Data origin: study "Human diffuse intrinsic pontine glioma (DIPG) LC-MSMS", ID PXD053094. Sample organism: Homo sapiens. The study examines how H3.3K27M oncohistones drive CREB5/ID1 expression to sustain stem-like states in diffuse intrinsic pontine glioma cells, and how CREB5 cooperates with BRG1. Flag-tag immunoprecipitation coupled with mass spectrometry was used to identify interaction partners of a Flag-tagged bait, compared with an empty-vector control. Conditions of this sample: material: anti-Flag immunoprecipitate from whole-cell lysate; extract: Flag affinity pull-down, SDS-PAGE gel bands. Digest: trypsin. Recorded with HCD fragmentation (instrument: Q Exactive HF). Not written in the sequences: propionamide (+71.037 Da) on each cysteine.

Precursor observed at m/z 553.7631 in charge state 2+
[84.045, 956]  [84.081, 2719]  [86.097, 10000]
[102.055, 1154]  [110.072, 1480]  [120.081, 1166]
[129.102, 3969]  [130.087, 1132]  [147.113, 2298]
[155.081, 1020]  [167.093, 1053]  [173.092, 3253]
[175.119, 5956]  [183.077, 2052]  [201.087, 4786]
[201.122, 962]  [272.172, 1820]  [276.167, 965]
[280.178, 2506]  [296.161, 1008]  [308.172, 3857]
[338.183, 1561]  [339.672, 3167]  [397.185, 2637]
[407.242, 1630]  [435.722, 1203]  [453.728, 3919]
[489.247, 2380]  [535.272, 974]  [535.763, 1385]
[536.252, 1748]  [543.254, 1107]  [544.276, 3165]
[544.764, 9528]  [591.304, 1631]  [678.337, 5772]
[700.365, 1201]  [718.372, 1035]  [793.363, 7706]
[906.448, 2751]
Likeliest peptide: EALN[Deamidated]SCNKR (fairly confident, 90%)
Formula: C43H75N15O17S
Error: -6.3 ppm
Matched intensity: 65%
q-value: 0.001
Protein: Nucleolin (NCL, P19338)
Taxon: Homo sapiens
Neutral mass: 1105.512 Da
Order not shown by the fragments: C6-K8
Matched peaks:
y1: 175.119
y4: 591.304
y5: 678.337
y5++: 339.672
y6: 793.363
y6++: 397.185
y7: 906.448
y7++: 453.728
y8++: 489.247
b2: 201.087
b2-H2O: 183.077
a1: 102.055
a2: 173.092
p-H2O++: 544.764
imm E-H2O: 84.045
imm K-NH3: 84.081
imm L/I: 86.097